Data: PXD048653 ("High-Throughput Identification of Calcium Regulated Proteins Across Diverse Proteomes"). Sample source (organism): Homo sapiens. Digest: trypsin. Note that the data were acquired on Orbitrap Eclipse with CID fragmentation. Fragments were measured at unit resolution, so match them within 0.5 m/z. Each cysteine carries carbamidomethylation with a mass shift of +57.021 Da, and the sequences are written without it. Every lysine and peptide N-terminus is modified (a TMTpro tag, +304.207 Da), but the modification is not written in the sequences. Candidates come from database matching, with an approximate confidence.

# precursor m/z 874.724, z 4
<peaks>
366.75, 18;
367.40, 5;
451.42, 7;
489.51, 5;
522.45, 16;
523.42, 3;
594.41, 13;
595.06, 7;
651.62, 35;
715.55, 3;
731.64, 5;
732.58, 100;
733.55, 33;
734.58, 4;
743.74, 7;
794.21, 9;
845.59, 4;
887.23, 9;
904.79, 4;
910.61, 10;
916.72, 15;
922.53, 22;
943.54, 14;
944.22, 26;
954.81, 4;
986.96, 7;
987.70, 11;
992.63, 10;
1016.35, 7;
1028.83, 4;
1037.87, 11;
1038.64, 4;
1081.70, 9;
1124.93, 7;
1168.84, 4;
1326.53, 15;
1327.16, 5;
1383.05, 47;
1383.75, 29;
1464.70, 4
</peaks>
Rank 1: LTSTNRPINPSTGELSTSSSSNDIPIAK
Probability correct: 0.99
Next best: nothing close
Modified residues: only the fixed ones | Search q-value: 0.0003 | Protein match: Colorectal mutant cancer protein (MCC, P23508) | Residues: 298-325 | Precursor neutral mass: 3494.867 Da | Residues the ladder does not order: L1-R6, P7-I8, P10-S11, G13-E14, S20-D23, P25-I26
Fragment ions: 366.75 (y4++) | 451.42 (y1+) | 489.51 (b6++) | 522.45 (y2+) | 523.42 (y2+ isotope) | 594.41 (b8++) | 651.62 (b9++) | 715.55 (y4-NH3+) | 732.58 (y4+) | 733.55 (y4+ isotope) | 743.74 (b11++) | 794.21 (b12++) | 845.59 (y5+) | 887.23 (b14++) | 943.54 (b15++) | 986.96 (b16++) | 1028.83 (b17-H2O++) | 1037.87 (b17++) | 1124.93 (b19++) | 1326.53 (b23++) | 1383.05 (b24++)